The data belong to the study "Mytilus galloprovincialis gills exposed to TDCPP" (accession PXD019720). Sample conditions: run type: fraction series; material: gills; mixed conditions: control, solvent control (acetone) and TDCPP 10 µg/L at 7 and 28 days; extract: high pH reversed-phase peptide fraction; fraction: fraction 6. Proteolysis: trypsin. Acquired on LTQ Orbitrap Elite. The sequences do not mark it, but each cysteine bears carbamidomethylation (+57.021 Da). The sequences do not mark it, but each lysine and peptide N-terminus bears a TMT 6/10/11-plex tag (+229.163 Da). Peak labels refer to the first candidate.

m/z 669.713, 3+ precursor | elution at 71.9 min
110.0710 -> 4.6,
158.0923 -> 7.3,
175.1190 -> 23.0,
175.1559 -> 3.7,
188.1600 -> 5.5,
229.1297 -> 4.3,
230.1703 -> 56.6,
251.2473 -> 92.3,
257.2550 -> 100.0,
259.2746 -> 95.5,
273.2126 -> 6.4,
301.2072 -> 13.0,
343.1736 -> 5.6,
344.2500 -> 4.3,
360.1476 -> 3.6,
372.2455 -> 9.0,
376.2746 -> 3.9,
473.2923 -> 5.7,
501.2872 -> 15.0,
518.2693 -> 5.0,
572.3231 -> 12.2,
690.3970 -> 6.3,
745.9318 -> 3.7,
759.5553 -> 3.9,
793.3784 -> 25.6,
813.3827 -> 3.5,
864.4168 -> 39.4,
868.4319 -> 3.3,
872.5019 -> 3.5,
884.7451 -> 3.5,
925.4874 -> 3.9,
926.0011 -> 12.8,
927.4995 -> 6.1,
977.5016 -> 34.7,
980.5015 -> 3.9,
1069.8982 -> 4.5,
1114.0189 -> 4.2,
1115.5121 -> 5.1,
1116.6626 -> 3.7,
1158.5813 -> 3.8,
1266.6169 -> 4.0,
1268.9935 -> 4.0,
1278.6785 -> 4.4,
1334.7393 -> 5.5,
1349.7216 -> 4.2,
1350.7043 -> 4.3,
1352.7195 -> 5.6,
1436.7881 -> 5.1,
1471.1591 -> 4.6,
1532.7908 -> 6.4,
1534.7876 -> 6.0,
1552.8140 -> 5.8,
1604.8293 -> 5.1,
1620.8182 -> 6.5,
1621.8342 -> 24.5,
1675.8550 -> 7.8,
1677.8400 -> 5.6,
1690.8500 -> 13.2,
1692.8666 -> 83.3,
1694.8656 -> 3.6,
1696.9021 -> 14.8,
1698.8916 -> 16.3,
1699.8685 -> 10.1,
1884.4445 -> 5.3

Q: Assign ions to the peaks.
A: 158.0923 is y1-NH3, 175.1190 is y1, 229.1297 is y2-NH3, 230.1703 is tag ion, 273.2126 is a1, 301.2072 is b1, 343.1736 is y3-NH3, 344.2500 is a2, 372.2455 is b2, 473.2923 is a3, 501.2872 is b3, 518.2693 is y5, 572.3231 is b4, 793.3784 is y8, 864.4168 is y9, 977.5016 is y10

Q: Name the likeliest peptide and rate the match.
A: {"AAEATKLASTSASNAR": "99%"}

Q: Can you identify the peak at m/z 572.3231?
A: Peak m/z 572.3231 -> b4: the first 4 residues (AAEA), charge 1+.

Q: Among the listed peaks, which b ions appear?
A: b1, b2, b3 and b4.

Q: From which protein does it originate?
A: Drebrin-like protein (MGAL_10B017490, A0A8B6H197), residues 278 to 293.

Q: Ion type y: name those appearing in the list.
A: y1, y5, y8, y9 and y10.